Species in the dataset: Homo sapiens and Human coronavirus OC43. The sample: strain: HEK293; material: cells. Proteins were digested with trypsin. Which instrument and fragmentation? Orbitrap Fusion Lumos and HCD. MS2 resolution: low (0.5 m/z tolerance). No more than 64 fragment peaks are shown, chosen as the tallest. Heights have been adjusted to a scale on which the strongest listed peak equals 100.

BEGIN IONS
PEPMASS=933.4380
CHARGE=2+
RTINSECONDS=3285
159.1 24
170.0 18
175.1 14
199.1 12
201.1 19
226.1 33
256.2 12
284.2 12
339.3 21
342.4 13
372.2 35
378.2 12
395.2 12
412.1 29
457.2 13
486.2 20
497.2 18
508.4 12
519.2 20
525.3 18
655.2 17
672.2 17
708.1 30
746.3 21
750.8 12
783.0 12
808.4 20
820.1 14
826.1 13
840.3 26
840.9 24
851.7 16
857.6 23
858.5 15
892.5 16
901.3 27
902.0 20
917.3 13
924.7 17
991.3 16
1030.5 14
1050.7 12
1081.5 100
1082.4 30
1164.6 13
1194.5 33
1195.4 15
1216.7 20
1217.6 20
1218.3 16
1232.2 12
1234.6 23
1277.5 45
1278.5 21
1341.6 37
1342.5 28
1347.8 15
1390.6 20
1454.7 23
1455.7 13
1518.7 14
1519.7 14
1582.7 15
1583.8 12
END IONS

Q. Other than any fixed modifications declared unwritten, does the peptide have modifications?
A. Yes, the peptide is modified: oxidation on M5 and carbamidomethylation on C12.

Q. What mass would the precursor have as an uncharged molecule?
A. 1864.861 Da = 2 × (m/z − 1.00728).

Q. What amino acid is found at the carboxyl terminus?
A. That is arginine (R).

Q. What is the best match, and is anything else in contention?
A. WPQIM[+15.9949]IFPEGTC[+57.0215]TNR
Match confidence: almost certain, 99%

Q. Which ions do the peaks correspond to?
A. y1 = 175.1, a2 = 256.2, b2 = 284.2, y3-H2O = 372.2, b3-NH3 = 395.2, b3 = 412.1, a4 = 497.2, b4-NH3 = 508.4, b4 = 525.3, b5-NH3 = 655.2, b5 = 672.2, y6 = 708.1, y9 = 1081.5, y9 isotope = 1082.4, y10 = 1194.5, y10 isotope = 1195.4, y11 = 1341.6, y11 isotope = 1342.5, y12 = 1454.7, y12 isotope = 1455.7, y13 = 1582.7, y13 isotope = 1583.8

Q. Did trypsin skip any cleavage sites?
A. It has none.

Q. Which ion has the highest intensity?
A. m/z: 1081.5 | Ion: y9 | Description: the last 9 residues (FPEGTCTNR), charge 1+

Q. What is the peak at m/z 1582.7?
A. Identity of m/z 1582.7: y13 - the last 13 residues (QIMIFPEGTCTNR), charge 1+.